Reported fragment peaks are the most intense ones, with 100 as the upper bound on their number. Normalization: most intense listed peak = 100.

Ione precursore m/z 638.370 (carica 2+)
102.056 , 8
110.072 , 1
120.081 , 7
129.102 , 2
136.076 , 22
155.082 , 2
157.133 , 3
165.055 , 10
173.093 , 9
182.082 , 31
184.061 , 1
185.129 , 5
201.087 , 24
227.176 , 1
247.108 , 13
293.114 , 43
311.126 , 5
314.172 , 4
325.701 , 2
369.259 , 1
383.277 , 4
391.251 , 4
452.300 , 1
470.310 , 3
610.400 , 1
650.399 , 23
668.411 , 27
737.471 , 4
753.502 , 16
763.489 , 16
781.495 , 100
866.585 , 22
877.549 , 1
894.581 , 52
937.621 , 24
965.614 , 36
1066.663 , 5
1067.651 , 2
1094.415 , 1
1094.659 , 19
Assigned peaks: {"182.08": "y1", "311.13": "y2", "383.28": "b3", "470.31": "b4", "668.41": "b6", "781.50": "b7", "391.25": "b7²⁺", "894.58": "b8", "965.61": "b9", "1094.66": "b10", "293.11": "y2-H2O", "452.30": "b4-H2O", "650.40": "b6-H2O", "325.70": "b6-H2O²⁺", "763.49": "b7-H2O", "877.55": "b8-NH3", "753.50": "a7", "866.59": "a8", "937.62": "a9", "1066.66": "a10", "157.13": "internal-LA-CO", "173.09": "internal-AE-CO", "185.13": "internal-LA", "201.09": "internal-AE", "227.18": "internal-II", "314.17": "internal-LAE", "102.06": "Imm-E", "136.08": "Imm-Y"}
Putative IDs:
#1 RIISPTLLAEY [99%]
Mods: none
Theoretical neutral mass: 1274.7234 Da
Matched intensity: 92%
Bonds covered: 7 of 10
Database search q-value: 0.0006
Source protein: tRNA (guanine-N(7)-)-methyltransferase (METTL1, Q9UBP6)
Location: 174-184
Species: Homo sapiens
Observed mass: 1274.725 Da
Order not shown by the fragments: R1-I3, P5-T6

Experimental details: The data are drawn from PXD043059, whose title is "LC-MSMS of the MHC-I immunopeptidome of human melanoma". Sample origin: Homo sapiens. The peptides were measured without protease digestion. Measurements were performed with orbitrap as the instrument.